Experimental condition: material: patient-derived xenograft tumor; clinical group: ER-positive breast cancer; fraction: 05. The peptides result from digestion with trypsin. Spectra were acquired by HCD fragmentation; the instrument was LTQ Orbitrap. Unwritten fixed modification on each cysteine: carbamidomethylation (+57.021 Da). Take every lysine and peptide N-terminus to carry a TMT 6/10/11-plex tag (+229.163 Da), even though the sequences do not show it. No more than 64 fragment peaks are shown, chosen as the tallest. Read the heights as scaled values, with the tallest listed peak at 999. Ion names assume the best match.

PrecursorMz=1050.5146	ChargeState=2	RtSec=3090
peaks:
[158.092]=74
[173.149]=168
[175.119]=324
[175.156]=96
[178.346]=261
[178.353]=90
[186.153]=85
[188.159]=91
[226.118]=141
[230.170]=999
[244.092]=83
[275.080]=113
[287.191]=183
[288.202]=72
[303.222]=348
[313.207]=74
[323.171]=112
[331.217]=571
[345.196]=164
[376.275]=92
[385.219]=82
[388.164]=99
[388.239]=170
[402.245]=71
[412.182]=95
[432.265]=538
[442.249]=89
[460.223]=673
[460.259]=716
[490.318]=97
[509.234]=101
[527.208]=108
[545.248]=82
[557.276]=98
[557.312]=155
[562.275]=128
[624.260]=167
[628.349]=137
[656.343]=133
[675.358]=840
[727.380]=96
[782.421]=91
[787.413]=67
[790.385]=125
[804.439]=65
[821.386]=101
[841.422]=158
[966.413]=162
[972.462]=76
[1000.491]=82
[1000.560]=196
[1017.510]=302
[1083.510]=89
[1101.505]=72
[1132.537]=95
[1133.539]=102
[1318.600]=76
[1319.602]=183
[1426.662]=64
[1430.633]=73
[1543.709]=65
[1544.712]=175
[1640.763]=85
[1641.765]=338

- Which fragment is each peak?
  y1 at 175.119, y2 at 288.202, y3 at 402.245, y4 at 562.275, y5 at 675.358, y6 at 790.385, y8 at 1017.510, y9 at 1132.537, y11 at 1318.600, y13 at 1543.709, y14 at 1640.763, b1 at 331.217, b2 at 460.259, b3 at 557.312, b5 at 782.421, b8 at 1083.510, y1-NH3 at 158.092, y3-NH3 at 385.219, y4-NH3 at 545.248, y8-NH3 at 1000.491, b2-H2O at 442.249, a1 at 303.222, a2 at 432.265, internal PQ at 226.118, internal DQ at 244.092, internal CN at 275.080, internal PPQ at 323.171, internal ICN at 388.164, internal PQGE at 412.182, internal PPQGE at 509.234, internal PQGED at 527.208, internal PPQGED at 624.260, cleaved tag at 230.170, y9 isotope at 1133.539

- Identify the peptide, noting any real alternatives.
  {"TEPPQGEDQVDICNLR": "almost certain"}

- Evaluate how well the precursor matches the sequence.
  theoretical_mz=1050.5151; error=-0.5 ppm.

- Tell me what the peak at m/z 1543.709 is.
  That peak, m/z 1543.709, is y13: the last 13 residues (PQGEDQVDICNLR), charge 1+.

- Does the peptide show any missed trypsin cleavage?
  Zero missed sites.